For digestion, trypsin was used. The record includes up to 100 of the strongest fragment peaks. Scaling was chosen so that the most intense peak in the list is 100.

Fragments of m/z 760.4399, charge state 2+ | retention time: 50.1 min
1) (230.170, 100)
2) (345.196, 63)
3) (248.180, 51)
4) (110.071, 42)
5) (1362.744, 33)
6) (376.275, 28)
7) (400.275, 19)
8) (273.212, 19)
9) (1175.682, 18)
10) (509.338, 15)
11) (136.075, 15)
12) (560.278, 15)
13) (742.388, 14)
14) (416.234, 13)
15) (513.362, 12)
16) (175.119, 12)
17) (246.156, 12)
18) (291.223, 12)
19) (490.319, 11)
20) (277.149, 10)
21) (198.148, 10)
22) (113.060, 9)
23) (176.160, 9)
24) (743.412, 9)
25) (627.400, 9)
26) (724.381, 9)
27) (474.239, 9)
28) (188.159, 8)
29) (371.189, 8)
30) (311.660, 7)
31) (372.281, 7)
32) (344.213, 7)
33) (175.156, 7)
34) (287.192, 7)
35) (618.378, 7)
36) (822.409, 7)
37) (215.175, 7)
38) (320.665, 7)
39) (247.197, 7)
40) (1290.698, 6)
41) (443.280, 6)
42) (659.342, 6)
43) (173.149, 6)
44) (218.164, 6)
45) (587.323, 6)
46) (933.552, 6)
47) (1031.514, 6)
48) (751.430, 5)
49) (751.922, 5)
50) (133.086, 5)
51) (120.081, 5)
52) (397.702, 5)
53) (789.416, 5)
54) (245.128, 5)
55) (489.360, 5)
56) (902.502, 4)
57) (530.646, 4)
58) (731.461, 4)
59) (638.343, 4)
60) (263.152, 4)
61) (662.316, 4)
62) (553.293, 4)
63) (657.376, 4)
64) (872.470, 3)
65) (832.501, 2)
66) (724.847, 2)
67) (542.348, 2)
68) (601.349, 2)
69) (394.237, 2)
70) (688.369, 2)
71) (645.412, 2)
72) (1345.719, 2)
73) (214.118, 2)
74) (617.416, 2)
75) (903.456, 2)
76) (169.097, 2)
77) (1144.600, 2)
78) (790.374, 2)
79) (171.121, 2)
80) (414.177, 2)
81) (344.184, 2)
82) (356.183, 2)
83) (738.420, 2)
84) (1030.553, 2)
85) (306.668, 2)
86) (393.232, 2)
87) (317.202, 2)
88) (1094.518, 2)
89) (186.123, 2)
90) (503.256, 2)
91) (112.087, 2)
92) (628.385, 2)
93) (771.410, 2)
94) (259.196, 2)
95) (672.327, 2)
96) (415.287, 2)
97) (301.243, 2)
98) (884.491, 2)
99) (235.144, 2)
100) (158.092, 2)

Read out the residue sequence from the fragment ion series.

Neutral precursor mass: 1518.865 Da, from m/z 760.4399 at charge 2+.

y ions, from the C-terminus, starting at water plus a proton (19.018):
y1 376.275: +357.257 = K(+229.16)
y2 490.319: +114.044 = N
y3 618.378: +128.059 = Q
y4 731.461: +113.083 = L/I
y5 832.501: +101.040 = T
y6 933.552: +101.051 = T
y8 1175.682: +242.130 = a gap that may be E + L/I (this step gives no order)
From the final y ion to the full peptide (MH+): 344.19 = tentatively D, after taking off the terminal +229.16

b-ion series, N-terminus onward, starting at 1.007 (a proton):
b1 345.196: +344.189 = tentatively D, after taking off the terminal +229.16
b2 474.239: +129.043 = E
b3 587.323: +113.084 = L/I
b4 688.369: +101.046 = T
b5 789.416: +101.047 = T
b6 902.502: +113.086 = L/I
b7 1030.553: +128.051 = Q
b8 1144.600: +114.047 = N
Difference between MH+ less water and the last b ion: 357.26 = K(+229.16)

Together the steps give (344.189 Da)ELTTLQNK[TMT6plex], with each open stretch written as its mass. L = Leu or Ile.

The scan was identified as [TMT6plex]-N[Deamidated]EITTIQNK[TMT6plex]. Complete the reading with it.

344.189: [TMT6plex]-N[Deamidated], 344.190 by calculation
Peptide mass: 1518.866 Da (calculated).

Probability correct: 0.99
Fragment assignments: 230.170 (intact tag) | 345.196 (b1) | 376.275 (y1) | 1175.682 (y8) | 490.319 (y2) | 474.239 (b2) | 618.378 (y3) | 587.323 (b3) | 933.552 (y6) | 751.430 (p-H2O++) | 751.922 (p-NH3++) | 789.416 (b5) | 902.502 (b6) | 731.461 (y4) | 832.501 (y5) | 601.349 (y3-NH3) | 688.369 (b4) | 1144.600 (b8) | 344.184 (int(EIT)) | 1030.553 (b7) | 317.202 (a1) | 771.410 (b5-H2O) | 884.491 (b6-H2O)